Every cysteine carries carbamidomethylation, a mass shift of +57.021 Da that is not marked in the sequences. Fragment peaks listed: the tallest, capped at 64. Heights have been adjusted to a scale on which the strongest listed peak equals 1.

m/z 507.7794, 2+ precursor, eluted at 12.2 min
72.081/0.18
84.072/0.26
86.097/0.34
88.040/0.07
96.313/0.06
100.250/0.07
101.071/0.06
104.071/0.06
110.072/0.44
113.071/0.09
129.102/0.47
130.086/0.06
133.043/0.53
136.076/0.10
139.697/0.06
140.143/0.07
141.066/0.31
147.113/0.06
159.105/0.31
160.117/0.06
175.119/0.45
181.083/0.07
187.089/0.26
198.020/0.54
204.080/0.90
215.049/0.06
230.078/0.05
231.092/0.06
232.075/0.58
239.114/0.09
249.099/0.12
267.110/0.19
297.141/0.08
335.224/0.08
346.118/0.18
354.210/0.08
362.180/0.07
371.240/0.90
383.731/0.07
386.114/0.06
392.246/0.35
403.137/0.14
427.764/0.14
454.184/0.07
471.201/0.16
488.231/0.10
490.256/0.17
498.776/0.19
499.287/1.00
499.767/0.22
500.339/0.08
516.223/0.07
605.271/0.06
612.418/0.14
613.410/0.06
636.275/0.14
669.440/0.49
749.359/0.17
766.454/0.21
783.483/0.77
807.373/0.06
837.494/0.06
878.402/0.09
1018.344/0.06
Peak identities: a2 = 204.080, y3 = 371.240, y7 = 783.483, b2 = 232.075, a1 = 133.043, y6 = 669.440, y1 = 175.119, y7^2 = 392.246, immonium L/I = 86.097, y7-17 = 766.454, prec-18^2 = 498.776, b3 = 346.118, immonium V = 72.081, b4 = 403.137, y5 = 612.418, y8^2 = 427.764, a5 = 488.231, y3-17 = 354.210, y6^2 = 335.224, b5 = 516.223, y7-17^2 = 383.731, b7-18^2 = 362.180, b4-17 = 386.114, y8-17 = 837.494
Likeliest peptide: CANGLKPVR [99%]
Elemental formula: C42H75N15O12S
Calculated monoisotopic mass: 1013.5440 Da
Share of listed intensity explained: 52%
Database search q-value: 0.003
Precursor neutral mass: 1013.544 Da
Specificity: one end was not made by the enzyme

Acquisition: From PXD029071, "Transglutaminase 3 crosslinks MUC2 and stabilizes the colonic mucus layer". Source organism: Mus musculus. Sample details: strain: C57BL/6N; material: colonic mucus, MUC2 gel band; genotype: wild type. Digestion enzyme: trypsin. These spectra were measured on Q Exactive HF.